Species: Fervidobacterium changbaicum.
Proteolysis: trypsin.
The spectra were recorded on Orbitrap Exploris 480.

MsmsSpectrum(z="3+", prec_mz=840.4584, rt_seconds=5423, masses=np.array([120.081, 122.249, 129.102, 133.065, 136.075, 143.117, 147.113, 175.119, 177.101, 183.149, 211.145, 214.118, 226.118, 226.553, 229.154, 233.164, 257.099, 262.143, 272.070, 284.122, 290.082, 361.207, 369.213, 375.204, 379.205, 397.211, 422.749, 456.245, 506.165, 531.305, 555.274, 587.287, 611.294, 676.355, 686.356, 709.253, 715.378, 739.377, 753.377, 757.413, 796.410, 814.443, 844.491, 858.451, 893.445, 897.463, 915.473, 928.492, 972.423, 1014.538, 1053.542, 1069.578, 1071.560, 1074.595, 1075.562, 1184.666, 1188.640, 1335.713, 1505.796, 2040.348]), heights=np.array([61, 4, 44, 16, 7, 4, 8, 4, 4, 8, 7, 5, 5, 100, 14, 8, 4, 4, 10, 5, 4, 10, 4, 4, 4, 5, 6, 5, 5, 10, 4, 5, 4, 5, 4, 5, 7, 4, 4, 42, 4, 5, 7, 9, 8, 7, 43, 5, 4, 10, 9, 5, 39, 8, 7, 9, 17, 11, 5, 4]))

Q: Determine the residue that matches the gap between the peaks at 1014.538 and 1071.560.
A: The gap is 57.022, which matches glycine (G), residue mass 57.021.

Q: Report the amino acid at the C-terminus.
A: That is lysine (K).

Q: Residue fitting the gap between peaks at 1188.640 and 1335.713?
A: The distance between the peaks is 147.073, which fits the residue mass of phenylalanine (F), 147.068.

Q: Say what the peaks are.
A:
120.081,immonium F
129.102,y_1-H2O
915.473,y_9
757.413,y_7
1071.560,y_11
1188.640,b_12
1335.713,b_13
361.207,y_3
1014.538,y_10
531.305,y_5
1053.542,y_11-H2O
1184.666,y_12
858.451,y_8
233.164,a_2
1074.595,b_10
147.113,y_1
897.463,y_9-H2O
844.491,b_8
422.749,b_8^2+
214.118,VGG internal
587.287,PGSTIM internal
284.122,PEG internal
456.245,PGSTI internal
1505.796,b_15
686.356,y_14-NH3^2+
375.204,GGFL internal
262.143,y_2
379.205,y_7^2+

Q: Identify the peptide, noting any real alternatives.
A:
#1 FIKPGSTIMVGGFLGVGTPEGIVDK [confident, 99%]

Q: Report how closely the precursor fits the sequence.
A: Calculation gives m/z 840.4575, hence an error of +1.1 ppm.